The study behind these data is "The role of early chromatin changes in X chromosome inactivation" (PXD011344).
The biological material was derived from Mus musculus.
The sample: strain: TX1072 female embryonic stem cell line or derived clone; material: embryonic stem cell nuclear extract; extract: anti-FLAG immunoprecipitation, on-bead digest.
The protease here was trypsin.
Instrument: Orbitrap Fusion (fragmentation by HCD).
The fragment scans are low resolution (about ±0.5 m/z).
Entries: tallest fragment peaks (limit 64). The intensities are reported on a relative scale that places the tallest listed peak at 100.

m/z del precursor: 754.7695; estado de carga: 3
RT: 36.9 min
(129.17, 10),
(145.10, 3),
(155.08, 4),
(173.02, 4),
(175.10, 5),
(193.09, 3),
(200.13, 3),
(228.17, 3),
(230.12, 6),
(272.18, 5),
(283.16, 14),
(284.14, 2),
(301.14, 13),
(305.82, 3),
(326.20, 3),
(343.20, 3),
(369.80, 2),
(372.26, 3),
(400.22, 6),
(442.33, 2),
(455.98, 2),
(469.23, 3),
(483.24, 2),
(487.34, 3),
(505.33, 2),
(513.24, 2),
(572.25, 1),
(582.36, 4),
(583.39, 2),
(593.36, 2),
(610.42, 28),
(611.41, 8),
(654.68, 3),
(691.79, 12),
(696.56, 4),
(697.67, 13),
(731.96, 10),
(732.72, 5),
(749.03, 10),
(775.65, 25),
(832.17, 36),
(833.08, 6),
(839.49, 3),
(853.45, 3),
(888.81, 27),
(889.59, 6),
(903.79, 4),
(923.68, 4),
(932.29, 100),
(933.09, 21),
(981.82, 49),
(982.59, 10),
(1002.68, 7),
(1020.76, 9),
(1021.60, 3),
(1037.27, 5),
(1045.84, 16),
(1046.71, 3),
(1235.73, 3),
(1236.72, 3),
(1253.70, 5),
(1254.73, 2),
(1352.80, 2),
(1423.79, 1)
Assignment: ATQVSLLSARPEVATKPAVPAR, probability 0.99
Theoretical neutral mass: 2261.2856 Da | Error: +0.5 ppm | Cleavages seen: 17 of 21 | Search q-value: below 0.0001 | Order not fixed by the main ion series: A1-T2, A9-R10, P11-E12, P20-A21
Labelled peaks: 175.10 = y1; 343.20 = y3; 442.33 = y4; 513.24 = y5; 610.42 = y6; 305.82 = y6^2+; 369.80 = y7^2+; 839.49 = y8; 1235.73 = y12; 731.96 = y14^2+; 775.65 = y15^2+; 832.17 = y16^2+; 888.81 = y17^2+; 932.29 = y18^2+; 981.82 = y19^2+; 1045.84 = y20^2+; 697.67 = y20^3+; 173.02 = b2; 301.14 = b3; 400.22 = b4; 487.34 = b5; 1253.70 = b12; 1352.80 = b13; 1423.79 = b14; 228.17 = y2-H2O; 326.20 = y3-NH3; 155.08 = b2-H2O; 283.16 = b3-H2O; 469.23 = b5-H2O; 582.36 = b6-H2O; 853.45 = b9-H2O; 145.10 = a2; 372.26 = a4; 691.79 = y20-H2O^3+ or y20-NH3^3+; 749.03 = precursor-H2O^3+; 611.41 = y6 iso1; 1236.72 = y12 iso1; 1254.73 = b12 iso1